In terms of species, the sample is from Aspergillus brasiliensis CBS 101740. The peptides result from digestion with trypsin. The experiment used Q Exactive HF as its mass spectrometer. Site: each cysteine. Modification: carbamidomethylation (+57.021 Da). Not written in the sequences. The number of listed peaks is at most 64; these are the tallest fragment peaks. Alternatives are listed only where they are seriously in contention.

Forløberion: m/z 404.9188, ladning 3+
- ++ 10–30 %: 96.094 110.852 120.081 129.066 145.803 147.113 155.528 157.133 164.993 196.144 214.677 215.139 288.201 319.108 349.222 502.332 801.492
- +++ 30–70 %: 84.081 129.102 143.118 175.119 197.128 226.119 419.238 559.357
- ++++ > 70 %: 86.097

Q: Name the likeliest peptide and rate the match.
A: QLGINKGTLIR, probability 0.99

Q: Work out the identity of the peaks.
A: {"y1": 175.119, "y2": 288.201, "y4": 502.332, "y5": 559.357, "y7": 801.492, "K-NH3 immonium": 84.081, "L/I immonium": 86.097}

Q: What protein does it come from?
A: Phosphotransferase (ASPBRDRAFT_129535, A0A1L9UE40), residues 160 to 170.